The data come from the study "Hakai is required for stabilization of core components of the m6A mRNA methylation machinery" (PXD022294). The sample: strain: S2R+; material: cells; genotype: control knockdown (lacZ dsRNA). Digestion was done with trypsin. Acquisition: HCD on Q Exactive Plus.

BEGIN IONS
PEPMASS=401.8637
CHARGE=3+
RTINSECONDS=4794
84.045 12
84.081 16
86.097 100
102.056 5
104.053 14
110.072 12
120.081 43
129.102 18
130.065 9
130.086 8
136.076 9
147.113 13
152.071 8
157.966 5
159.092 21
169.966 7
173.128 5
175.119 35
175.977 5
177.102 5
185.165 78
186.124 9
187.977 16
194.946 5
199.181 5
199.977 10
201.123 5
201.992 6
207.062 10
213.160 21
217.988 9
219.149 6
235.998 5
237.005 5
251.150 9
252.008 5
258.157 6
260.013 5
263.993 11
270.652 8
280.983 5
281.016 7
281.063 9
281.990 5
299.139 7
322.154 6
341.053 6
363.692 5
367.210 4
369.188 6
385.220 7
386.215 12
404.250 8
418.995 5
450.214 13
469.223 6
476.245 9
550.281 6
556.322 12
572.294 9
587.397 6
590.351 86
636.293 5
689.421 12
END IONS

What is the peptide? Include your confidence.
MLHSVWQM[+15.9949]R [0.99]

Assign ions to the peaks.
84.045 → imm. Q-NH3
86.097 → imm. L/I
104.053 → imm. M
110.072 → imm. H
159.092 → imm. W
175.119 → y1
258.157 → y2-CH4SO
322.154 → y2
386.215 → y3-CH4SO
450.214 → y3
469.223 → b4
550.281 → b5-H2O
572.294 → y4-CH4SO
636.293 → y4

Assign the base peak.
m/z 86.097 represents imm. L/I, namely the immonium ion of leucine or isoleucine.